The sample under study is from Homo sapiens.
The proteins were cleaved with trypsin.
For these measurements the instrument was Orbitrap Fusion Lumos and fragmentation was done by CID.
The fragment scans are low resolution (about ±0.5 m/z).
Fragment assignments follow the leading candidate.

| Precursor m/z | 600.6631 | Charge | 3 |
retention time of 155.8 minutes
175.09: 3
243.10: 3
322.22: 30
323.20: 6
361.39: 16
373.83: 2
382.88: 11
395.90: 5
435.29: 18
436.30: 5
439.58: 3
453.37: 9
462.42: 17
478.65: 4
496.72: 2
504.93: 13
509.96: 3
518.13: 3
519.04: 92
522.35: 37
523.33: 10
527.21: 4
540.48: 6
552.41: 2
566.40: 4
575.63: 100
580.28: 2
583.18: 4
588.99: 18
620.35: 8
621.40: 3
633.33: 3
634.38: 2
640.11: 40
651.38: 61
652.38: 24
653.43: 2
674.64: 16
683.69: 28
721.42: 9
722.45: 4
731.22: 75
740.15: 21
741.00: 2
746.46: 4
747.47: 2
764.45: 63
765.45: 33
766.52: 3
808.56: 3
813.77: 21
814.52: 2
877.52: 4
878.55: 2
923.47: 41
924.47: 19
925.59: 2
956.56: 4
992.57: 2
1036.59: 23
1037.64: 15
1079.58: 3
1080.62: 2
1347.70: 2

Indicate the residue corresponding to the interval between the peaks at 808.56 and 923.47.
Subtraction gives 114.91, which matches the residue mass of aspartate (D) (115.03).

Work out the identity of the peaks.
y1+ = 175.09 | y2+ = 322.22 | y3+ = 435.29 | y4+ = 522.35 | y5+ = 651.38 | y6+ = 764.45 | y6++ = 382.88 | y7+ = 877.52 | y7++ = 439.58 | y8+ = 992.57 | y9+ = 1079.58 | y9++ = 540.48 | b3+ = 620.35 | b4+ = 721.42 | b4++ = 361.39 | b5+ = 808.56 | b6+ = 923.47 | b6++ = 462.42 | b7+ = 1036.59 | b7++ = 519.04 | b8++ = 575.63 | b9++ = 640.11 | b10++ = 683.69 | b11++ = 740.15 | b12++ = 813.77 | y5-H2O+ = 633.33 | y6-H2O+ = 746.46 | y6-H2O++ = 373.83 | b6-H2O++ = 453.37 | b7-H2O++ = 509.96 | b8-H2O++ = 566.40 | b10-H2O+ = 1347.70 | b10-H2O++ = 674.64 | b11-H2O++ = 731.22 | y3+ M+1 = 436.30 | y4+ M+1 = 523.33 | b3+ M+1 = 621.40 | y5+ M+1 = 652.38 | b4+ M+1 = 722.45 | y6+ M+1 = 765.45 | y7+ M+1 = 878.55 | b6+ M+1 = 924.47 | b7+ M+1 = 1037.64 | y9+ M+1 = 1080.62

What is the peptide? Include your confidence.
(tmt)-YNLTSDIIESIFR, probability 99%

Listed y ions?
y1, y2, y3, y4, y5, y6, y7, y8 and y9.

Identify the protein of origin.
General transcription factor IIH subunit 1 (GTF2H1, P32780), residues 186 to 198.

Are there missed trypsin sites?
No.

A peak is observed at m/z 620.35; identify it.
m/z 620.35 = b3+; the first 3 residues (YNL), charge 1+.